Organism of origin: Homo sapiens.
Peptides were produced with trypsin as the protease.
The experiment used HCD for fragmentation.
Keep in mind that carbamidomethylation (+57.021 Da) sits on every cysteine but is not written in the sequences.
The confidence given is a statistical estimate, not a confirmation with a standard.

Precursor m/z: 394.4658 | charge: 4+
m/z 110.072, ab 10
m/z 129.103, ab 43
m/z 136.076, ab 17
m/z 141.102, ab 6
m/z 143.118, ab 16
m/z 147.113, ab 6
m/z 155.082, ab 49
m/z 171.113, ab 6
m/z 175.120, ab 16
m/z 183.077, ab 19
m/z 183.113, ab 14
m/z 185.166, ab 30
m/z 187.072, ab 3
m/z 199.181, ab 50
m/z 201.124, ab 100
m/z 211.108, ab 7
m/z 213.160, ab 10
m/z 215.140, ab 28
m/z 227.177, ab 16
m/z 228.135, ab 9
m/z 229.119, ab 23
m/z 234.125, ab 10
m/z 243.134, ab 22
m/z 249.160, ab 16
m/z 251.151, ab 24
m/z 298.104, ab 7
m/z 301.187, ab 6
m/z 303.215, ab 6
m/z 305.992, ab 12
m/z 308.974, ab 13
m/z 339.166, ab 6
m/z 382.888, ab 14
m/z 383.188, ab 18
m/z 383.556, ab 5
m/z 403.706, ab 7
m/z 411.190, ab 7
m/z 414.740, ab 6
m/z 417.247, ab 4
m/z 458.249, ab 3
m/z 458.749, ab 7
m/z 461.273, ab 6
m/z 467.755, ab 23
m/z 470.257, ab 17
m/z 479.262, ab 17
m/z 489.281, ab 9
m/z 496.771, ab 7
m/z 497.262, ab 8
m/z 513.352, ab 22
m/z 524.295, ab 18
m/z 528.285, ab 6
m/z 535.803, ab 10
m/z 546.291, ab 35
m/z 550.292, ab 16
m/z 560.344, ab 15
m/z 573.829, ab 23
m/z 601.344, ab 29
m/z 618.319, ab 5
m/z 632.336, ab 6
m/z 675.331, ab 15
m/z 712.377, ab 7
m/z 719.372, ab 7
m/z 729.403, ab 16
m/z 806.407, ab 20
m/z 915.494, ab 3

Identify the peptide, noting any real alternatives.
EADIVIKSTEGERK - very strong, 99%

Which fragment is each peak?
129.103 y1-H2O+
467.755 y8++
573.829 y10++
806.407 y7+
183.077 b2-H2O+
524.295 y9++
470.257 b9-H2O++
479.262 b9++
382.888 y10+++
489.281 y4+
458.749 y8-H2O++
719.372 y6+
298.104 b3-H2O+
411.190 b4-H2O+
403.706 y7++
147.113 y1+
303.215 y2+
618.319 y5+